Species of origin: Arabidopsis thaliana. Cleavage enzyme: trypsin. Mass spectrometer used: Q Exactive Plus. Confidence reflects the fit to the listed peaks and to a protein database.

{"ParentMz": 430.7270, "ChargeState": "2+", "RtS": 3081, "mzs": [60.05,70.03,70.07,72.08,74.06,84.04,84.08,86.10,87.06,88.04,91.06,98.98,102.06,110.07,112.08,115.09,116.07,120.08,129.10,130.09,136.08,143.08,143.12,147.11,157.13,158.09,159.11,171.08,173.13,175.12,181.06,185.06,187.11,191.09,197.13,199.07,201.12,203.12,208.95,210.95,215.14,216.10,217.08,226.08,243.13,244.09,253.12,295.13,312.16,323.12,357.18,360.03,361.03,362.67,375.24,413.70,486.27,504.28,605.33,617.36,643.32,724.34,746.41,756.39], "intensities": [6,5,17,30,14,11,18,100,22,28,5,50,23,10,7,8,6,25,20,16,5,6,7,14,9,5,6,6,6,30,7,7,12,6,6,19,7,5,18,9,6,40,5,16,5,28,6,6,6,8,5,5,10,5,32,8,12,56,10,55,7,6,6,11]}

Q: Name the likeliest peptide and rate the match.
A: NELESIR
How sure: good, 90%
Runners-up: DQIETVR (speculative, 5%)
Different peptides fit this precursor.

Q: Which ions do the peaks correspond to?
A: Imm-S (60.05), Imm-E-H2O (84.04), Imm-L/I (86.10), a1 (87.06), Imm-E (102.06), y1-NH3 (158.09), internal SI-CO (173.13), y1 (175.12), internal ES-H2O (199.07), internal SI (201.12), internal EL-CO (215.14), a2 (216.10), internal ES (217.08), b2-H2O (226.08), internal EL (243.13), b2 (244.09), b3 (357.18), y3 (375.24), y4-H2O (486.27), y4 (504.28), y5 (617.36), y6 (746.41)